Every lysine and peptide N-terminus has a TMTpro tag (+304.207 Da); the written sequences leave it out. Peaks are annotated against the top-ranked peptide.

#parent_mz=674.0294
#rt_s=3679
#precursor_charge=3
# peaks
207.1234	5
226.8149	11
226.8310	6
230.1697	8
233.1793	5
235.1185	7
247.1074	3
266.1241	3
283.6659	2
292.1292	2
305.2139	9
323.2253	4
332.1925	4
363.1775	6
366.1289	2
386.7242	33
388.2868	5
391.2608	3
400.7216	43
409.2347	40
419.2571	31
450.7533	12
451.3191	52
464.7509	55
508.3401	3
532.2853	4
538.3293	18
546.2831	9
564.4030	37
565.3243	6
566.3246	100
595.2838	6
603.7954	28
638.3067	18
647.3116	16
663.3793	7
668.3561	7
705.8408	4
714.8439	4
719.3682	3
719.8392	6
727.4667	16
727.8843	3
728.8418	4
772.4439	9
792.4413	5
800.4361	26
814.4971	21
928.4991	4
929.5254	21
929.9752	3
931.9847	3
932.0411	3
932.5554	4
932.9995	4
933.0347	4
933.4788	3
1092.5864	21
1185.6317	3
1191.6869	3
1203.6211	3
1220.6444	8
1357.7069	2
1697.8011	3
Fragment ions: 451.32 (y1), 564.40 (y2), 727.47 (y3), 814.50 (y4), 929.53 (y5), 1092.59 (y6), 1220.64 (y7), 1357.71 (y8), 727.88 (y9++), 419.26 (b1), 566.32 (b2), 663.38 (b3), 800.44 (b4), 400.72 (b4++), 928.50 (b5), 464.75 (b5++), 546.28 (b6++), 603.80 (b7++), 647.31 (b8++), 728.84 (b9++), 1203.62 (y7-NH3), 719.37 (y9-NH3++), 595.28 (b7-NH3++), 638.31 (b8-H2O++), 719.84 (b9-H2O++), 391.26 (a1), 538.33 (a2), 772.44 (a4), 668.36 (p-NH3+++), 207.12 (int PH-CO), 235.12 (int PH), 266.12 (int HQ), 292.13 (int QY), 363.18 (int PHQ), 366.13 (int YDS), 305.21 (cleaved tag)
Peptide call: NFPHQYDSYLK
Est. probability: 99%
Competing matches: none in contention
Modified residues: only the fixed ones
Monoisotopic mass: 2019.0711 Da
Precursor mass error: -2.3 ppm
Cleavages seen: 10 of 10
Stretches of unproven order: none

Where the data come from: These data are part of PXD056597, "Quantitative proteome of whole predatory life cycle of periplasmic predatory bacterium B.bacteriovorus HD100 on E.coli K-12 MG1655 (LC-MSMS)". organism=Bdellovibrio bacteriovorus HD100. Sample details: strain: HD100 and K-12 MG1655; material: cell pellet; genotype: wild type; medium: Ca/HEPES buffer. Peptides were produced with trypsin as the protease. Run on Orbitrap Fusion Lumos.